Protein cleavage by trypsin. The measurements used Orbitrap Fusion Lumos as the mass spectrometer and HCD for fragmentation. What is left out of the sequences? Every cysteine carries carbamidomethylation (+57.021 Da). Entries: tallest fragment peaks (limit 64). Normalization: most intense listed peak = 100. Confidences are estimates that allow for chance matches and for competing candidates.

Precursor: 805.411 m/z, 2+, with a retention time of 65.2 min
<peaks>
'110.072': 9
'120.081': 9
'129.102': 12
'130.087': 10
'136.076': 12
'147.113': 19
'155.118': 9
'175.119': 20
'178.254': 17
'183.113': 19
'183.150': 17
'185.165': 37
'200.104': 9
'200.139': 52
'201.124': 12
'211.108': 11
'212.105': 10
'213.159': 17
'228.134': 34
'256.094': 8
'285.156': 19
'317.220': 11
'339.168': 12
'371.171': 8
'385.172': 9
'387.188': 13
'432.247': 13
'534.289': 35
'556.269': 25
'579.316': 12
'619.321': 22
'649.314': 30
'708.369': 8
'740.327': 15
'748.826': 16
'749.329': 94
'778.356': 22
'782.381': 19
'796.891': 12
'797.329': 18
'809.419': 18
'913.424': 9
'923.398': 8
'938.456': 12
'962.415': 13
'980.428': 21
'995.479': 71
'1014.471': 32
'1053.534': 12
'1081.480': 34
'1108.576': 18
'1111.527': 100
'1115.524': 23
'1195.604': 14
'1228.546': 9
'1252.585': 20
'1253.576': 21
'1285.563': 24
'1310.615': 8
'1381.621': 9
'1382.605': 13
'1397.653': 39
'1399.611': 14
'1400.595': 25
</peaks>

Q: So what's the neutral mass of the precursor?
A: Take the m/z, subtract 1.00728, multiply what remains by 2, and you get 1608.807 Da.

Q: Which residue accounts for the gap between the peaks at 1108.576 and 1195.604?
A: A gap of 87.028 fits serine (S), residue mass 87.032.

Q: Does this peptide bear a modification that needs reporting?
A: None to report.

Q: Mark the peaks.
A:
136.076 Imm-Y
175.119 y1
185.165 a2
213.159 b2
387.188 internal SLGE
619.321 y5-H2O
708.369 y6
796.891 precursor-NH3 2+
809.419 y7
938.456 y8
995.479 y9
1108.576 y10
1195.604 y11
1310.615 y12
1397.653 y13

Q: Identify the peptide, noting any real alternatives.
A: VISDSLGETAEYVAR, firm

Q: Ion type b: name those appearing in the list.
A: b2.

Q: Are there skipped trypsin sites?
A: Zero missed sites.